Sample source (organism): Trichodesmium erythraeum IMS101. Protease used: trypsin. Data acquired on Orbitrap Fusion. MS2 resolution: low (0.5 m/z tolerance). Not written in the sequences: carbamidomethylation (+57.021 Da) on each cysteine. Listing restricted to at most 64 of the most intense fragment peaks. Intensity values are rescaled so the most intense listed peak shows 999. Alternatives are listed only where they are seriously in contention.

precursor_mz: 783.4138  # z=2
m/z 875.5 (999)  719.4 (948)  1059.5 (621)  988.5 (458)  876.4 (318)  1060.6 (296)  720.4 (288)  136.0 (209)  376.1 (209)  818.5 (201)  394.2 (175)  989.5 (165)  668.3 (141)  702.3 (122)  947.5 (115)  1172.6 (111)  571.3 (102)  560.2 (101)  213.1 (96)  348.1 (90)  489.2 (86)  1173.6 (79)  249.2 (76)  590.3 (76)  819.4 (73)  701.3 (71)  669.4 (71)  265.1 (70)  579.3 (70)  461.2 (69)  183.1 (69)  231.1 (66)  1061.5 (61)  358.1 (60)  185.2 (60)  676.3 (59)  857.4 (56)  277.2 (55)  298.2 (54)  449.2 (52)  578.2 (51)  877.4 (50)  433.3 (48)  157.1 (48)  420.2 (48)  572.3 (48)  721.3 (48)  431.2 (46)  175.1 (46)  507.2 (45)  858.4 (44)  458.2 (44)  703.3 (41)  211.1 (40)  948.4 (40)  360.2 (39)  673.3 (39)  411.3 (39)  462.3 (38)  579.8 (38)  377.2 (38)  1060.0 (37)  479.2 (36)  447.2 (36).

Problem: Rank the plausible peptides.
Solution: ETYIALGVPTTSASR (99%)

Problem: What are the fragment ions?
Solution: y1 175.1; y4 420.2; y7 719.4; y7++ 360.2; y8 818.5; y9 875.5; y10 988.5; y11 1059.5; y12 1172.6; y13++ 668.3; b2 231.1; b3 394.2; b4 507.2; b5 578.2; y1-H2O 157.1; y7-H2O 701.3; y7-NH3 702.3; y9-H2O 857.4; b2-H2O 213.1; b3-H2O 376.1; b4-H2O 489.2; b5-H2O 560.2; b6-H2O 673.3; a4 479.2; immonium Y 136.0; b3-H2O 13C 377.2; y7-NH3 13C 703.3; y7 13C 720.4; y9 13C 876.4; y10 13C 989.5; y12 13C 1173.6

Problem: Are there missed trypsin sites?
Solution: Zero missed sites.